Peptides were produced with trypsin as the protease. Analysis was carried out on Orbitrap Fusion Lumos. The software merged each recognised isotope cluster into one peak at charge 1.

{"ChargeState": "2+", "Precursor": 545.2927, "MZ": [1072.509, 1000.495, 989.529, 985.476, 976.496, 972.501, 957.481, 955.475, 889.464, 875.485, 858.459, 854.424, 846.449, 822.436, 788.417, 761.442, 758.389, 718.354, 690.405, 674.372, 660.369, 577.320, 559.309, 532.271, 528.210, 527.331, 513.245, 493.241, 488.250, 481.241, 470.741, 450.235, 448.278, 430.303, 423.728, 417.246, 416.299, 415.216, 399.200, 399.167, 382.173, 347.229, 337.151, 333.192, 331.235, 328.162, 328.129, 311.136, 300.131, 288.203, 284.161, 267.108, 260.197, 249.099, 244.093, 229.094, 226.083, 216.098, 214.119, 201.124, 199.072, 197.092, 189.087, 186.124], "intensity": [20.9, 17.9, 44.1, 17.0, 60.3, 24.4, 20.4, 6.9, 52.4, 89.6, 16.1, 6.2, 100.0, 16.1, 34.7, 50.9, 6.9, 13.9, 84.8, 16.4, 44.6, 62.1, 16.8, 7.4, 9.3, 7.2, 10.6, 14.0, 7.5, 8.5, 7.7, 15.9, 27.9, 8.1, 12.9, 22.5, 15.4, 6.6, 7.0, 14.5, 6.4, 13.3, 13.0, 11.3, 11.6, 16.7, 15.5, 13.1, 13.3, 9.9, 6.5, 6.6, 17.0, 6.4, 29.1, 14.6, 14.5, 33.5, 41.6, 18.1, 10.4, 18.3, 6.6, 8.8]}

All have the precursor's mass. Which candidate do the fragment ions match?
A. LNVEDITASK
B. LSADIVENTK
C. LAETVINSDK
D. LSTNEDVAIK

D, LSTNEDVAIK. Counting the matched b and y ions gives 1 for A, 3 for B, 2 for C and 8 for D.

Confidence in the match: firm, 99%
Matched peaks:
ion	m/z
b2	201.124
y2	260.197
b3-H2O	284.161
y3	331.235
y4	430.303
y6	674.372
y7	788.417
y8	889.464
y9	976.496